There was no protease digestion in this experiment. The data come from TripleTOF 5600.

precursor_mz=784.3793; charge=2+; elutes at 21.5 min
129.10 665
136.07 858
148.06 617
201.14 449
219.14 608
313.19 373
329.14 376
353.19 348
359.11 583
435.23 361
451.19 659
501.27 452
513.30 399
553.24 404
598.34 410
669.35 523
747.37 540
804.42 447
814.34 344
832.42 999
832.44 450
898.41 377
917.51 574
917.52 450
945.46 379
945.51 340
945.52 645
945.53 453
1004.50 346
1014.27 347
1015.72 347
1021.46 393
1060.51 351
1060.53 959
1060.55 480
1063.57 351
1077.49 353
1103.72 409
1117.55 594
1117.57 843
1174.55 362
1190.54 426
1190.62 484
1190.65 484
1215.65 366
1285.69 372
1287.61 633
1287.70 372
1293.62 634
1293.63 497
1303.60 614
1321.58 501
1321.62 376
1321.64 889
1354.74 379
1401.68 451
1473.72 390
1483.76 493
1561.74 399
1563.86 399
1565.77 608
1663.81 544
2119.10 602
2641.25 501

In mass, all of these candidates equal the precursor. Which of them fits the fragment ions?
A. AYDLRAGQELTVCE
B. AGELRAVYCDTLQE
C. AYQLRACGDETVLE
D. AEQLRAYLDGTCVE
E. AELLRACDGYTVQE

Selected: D, AEQLRAYLDGTCVE. b and y ion matches: 5 for A, 2 for B, 1 for C, 10 for D and 1 for E.

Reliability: 99%
What each peak is:
- imm. Y, 136.07
- y1, 148.06
- b3, 329.14
- y4, 451.19
- b5, 598.34
- b6, 669.35
- b7, 832.42
- a8, 917.52
- b8, 945.52
- b9, 1060.55
- b10, 1117.57
- a12, 1293.63
- b12-H2O, 1303.60
- b12, 1321.62